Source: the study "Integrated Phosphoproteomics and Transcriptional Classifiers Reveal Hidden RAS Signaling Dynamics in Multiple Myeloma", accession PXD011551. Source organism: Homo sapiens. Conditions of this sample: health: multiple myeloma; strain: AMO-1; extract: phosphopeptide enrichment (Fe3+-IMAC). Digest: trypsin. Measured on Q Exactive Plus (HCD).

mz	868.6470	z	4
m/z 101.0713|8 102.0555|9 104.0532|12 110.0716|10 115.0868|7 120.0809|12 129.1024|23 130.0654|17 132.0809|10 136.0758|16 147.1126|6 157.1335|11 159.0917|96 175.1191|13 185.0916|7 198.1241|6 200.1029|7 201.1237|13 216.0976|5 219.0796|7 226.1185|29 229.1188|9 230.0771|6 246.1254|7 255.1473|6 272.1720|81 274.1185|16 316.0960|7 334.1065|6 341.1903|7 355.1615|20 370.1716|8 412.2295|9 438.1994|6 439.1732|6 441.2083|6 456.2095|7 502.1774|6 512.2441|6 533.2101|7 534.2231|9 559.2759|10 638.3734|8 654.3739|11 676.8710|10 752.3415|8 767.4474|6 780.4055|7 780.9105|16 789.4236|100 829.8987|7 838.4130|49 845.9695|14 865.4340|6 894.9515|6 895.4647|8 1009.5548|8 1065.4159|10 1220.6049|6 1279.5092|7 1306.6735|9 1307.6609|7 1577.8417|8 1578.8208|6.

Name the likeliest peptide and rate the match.
VEM[+15.9949]GTSSQNDVDMSWIPQETLNQINKAS[+79.9663]PR
ID confidence: 99%

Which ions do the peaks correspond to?
789.4236 = y14-H3PO4++, 159.0917 = imm(W), 272.1720 = y2, 838.4130 = y14++, 226.1185 = PQ internal, 355.1615 = PQE internal, 274.1185 = SW internal, 845.9695 = y15-H3PO4++, 175.1191 = y1, 201.1237 = a2, 104.0532 = imm(M), 654.3739 = y6-H3PO4, 559.2759 = y14+++, 1065.4159 = b10, 676.8710 = y12-H3PO4++, 534.2231 = b5, 412.2295 = y4-H3PO4, 102.0555 = imm(E), 229.1188 = b2, 1577.8417 = y14-H3PO4, 752.3415 = y6, 101.0713 = imm(Q), 1009.5548 = y9-H3PO4, 246.1254 = SW-CO internal, 341.1903 = y3-H3PO4, 316.0960 = EM[+15.9949]G-H2O internal, 456.2095 = PQET internal, 219.0796 = MS internal, 829.8987 = y14-NH3++, 1279.5092 = b12, 230.0771 = ND internal, 439.1732 = y3, 894.9515 = y15++, 334.1065 = EM[+15.9949]G internal, 865.4340 = y7, 767.4474 = y7-H3PO4, 255.1473 = y2-NH3, 198.1241 = PQ-CO internal, 1220.6049 = y10, 216.0976 = SQ internal

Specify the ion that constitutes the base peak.
Peak m/z 789.4236 -> y14-H3PO4++: the last 14 residues (PQETLNQINKASPR), charge 2+ after loss of phosphoric acid.

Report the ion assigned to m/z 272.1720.
That peak, m/z 272.1720, is y2: the last 2 residues (PR), charge 1+.

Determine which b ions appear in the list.
b2, b5, b10 and b12.

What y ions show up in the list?
y1, y2, y3, y6, y7, y10, y14 and y15.